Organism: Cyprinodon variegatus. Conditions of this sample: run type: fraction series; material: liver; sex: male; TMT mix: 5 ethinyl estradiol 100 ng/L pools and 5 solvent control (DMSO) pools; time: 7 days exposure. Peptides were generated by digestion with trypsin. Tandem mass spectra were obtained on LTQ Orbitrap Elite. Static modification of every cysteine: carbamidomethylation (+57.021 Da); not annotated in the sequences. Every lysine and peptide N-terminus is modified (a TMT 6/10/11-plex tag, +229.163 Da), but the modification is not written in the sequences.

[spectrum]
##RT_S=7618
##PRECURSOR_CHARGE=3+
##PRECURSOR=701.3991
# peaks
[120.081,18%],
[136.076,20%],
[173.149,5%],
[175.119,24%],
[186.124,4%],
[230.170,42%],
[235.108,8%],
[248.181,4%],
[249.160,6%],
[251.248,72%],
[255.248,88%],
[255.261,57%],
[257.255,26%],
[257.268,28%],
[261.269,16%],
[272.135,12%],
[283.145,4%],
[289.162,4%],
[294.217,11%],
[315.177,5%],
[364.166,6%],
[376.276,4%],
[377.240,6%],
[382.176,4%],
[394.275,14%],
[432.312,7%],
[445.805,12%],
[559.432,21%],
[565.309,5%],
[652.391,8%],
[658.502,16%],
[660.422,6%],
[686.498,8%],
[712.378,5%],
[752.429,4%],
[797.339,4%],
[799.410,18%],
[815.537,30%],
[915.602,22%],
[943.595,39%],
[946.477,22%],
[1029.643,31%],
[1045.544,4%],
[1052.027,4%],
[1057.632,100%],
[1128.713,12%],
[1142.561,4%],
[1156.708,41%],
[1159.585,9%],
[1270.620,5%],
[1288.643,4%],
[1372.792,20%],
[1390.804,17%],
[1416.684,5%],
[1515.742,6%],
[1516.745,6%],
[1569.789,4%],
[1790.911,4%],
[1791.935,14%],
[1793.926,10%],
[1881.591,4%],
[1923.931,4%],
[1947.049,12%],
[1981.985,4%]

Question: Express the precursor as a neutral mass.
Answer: With 1.00728 as the proton mass, (m/z − 1.00728) × 3 = 2101.175 Da.

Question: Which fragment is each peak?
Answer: 175.119: y1 +R | 289.162: y2 +N | 565.309: y4 +YL | 712.378: y5 +F | 799.410: y6 +S | 946.477: y7 +F | 1045.544: y8 +V | 1159.585: y9 +N | 1416.684: y11 +EQ | 1515.742: y12 +V | 294.217: b1^2 +K | 686.498: b2 +V | 815.537: b3 +E | 943.595: b4 +Q | 1057.632: b5 +N | 1156.708: b6 +V | 652.391: b7^2 +F | 1390.804: b8 +S | 272.135: y2-NH3 | 1142.561: y9-NH3 | 1270.620: y10-NH3 | 1372.792: b8-H2O | 559.432: a1 | 658.502: a2 | 915.602: a4 | 1029.643: a5 | 1128.713: a6 | 235.108: internal FS | 364.166: internal FSF-H2O | 382.176: internal FSF | 120.081: immonium F | 136.076: immonium Y | 230.170: whole tag | 1516.745: y12 iso1

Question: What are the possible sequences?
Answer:
1. KVEQNVFSFYLNR (0.99)

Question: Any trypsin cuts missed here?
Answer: Yes; the enzyme missed 1, after K1.